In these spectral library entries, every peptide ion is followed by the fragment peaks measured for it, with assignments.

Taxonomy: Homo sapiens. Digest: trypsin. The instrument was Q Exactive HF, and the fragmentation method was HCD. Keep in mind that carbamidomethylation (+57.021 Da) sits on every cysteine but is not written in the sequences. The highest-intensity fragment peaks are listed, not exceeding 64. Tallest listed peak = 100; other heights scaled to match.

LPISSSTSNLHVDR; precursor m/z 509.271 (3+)
101.071 9
102.056 15
104.053 8
110.072 32 immonium H
116.071 9
120.081 30
129.066 7
129.102 33
130.086 15
136.076 26
143.118 16
147.113 25
159.076 8
159.091 7
171.076 8
171.113 7
173.129 21 int. IS-CO
175.072 9 int. SS
175.119 38 y1
183.113 8 int. IS-H2O
183.149 100 a2
185.165 13
197.129 22
199.180 13
201.124 24 int. IS
211.144 43 b2
215.139 7
217.082 11
227.176 8
245.077 8
258.108 7
290.146 13 y2
298.178 8 int. PIS
303.427 9
312.191 8
389.210 17 y3
400.210 7
404.210 7
409.215 12
421.221 9
465.904 7
471.574 13 y13^3
488.285 8
514.760 15 y9^2
526.274 34 y4
558.273 17 y10^2
601.791 39 y11^2
617.326 7
632.334 7
639.352 12 y5
658.333 12 y12^2
680.365 8
712.407 8
745.372 7
753.396 10 y6
774.409 11
791.376 8
807.397 10
817.435 7
840.435 20 y7
941.473 10 y8
1028.503 9 y9
1115.539 9 y10
1202.568 14 y11
Posterior probability: 99%

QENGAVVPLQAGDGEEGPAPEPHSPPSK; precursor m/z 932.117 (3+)
101.071 15 a1
136.076 10
147.113 7 y1
214.155 10
216.588 21
230.114 12 a2
241.081 8 b2-NH3
242.150 15
243.108 7 int. NGA
258.109 14 b2
303.092 7
339.203 19 int. PLQ
342.176 8 int. NGAV
353.182 7
355.123 8 b3-NH3
362.204 13
371.194 17
372.151 7 b3
410.241 7 y4-H2O
412.147 39 b4-NH3
413.145 9
428.250 44 y4
455.190 9
483.184 40 b5-NH3
488.248 10 y9^2
515.284 11 y5
581.270 12 b6-H2O
582.259 21
603.382 10
680.338 26 b7-H2O
698.343 7 b7
718.407 10
747.873 8
749.395 26 y7
773.344 8
812.400 16
833.441 11
883.920 8
915.455 17
915.941 10
923.965 78
924.456 100
926.449 11
944.445 9
962.478 18
975.490 25 y9
1040.001 10 y21-H2O^2
1040.499 14 y21-H2O^2 iso1
1049.000 66 y21^2
1075.562 22
1098.544 21
1143.578 13 y11
1148.573 7
1186.604 7
1200.594 15 y12
1203.625 15
1314.641 9
1329.644 8 y13
1331.677 16
1494.750 14
1515.707 8 y15
1623.790 12
1669.725 8
1687.730 8
Posterior probability: 99%